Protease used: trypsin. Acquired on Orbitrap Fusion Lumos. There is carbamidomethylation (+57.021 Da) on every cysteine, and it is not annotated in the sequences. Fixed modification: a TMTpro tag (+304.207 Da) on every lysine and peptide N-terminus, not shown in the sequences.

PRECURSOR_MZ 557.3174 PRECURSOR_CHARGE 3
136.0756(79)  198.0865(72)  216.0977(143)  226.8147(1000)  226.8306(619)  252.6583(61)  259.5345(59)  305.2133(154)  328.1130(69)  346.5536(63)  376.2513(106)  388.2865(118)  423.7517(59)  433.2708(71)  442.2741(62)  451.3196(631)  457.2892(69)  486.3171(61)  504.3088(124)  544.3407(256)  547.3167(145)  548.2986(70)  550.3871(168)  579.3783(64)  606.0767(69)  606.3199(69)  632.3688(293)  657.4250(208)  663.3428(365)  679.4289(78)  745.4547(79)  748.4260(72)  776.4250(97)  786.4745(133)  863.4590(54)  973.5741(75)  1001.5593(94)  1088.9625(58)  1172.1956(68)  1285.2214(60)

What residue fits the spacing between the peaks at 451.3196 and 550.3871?
The observed gap, 99.0675, agrees with the residue mass of valine (V), 99.0684.

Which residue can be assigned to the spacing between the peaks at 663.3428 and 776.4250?
Gap: 113.0822 | Match: leucine or isoleucine (L/I) | Residue mass: 113.0841

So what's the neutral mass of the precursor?
1668.930 Da. Working: subtract the proton mass 1.00728 from the m/z, then multiply by 3.

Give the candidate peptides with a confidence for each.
{"WDGLSQEVK": "99%"}

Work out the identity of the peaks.
305.2133 intact tag, 451.3196 y1, 504.3088 y6^2, 550.3871 y2, 606.3199 b2, 663.3428 b3, 679.4289 y3, 748.4260 a4, 776.4250 b4, 863.4590 b5

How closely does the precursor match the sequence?
The computed m/z is 557.3183; the error is therefore -1.7 ppm.